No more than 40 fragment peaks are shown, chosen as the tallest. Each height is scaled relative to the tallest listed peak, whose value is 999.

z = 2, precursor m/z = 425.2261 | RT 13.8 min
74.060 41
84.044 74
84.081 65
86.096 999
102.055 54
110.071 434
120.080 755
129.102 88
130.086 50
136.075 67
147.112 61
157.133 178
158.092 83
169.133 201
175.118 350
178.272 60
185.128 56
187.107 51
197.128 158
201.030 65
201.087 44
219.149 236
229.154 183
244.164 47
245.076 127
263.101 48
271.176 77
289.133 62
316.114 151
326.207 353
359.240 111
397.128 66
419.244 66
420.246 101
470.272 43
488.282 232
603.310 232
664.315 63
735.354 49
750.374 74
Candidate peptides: {"VFDEAIR": "confident"}
Theoretical neutral mass: 848.4392 Da
Precursor error: -1.8 ppm
Cleavages seen: 5 of 6
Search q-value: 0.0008
Residues whose order the peaks leave open: A5-I6
Peak labels: 86.096 (immonium L/I), 120.080 (immonium F), 175.118 (y1), 219.149 (a2), 488.282 (y4), 603.310 (y5), 157.133 (int. AI-CO), 316.114 (int. DEA), 245.076 (int. DE), 359.240 (y3), 158.092 (y1-NH3), 271.176 (y2-NH3), 84.044 (immonium E-H2O), 750.374 (y6), 185.128 (int. AI), 102.055 (immonium E), 263.101 (int. FD), 201.087 (int. EA), 470.272 (y4-H2O)

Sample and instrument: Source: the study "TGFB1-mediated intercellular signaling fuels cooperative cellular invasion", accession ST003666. Sample from Homo sapiens. Experimental condition: material: conditioned medium; strain: leader subpopulation. Protein cleavage by trypsin. Recorded with HCD fragmentation (instrument: Thermo Orbitrap Fusion Lumos Tribrid).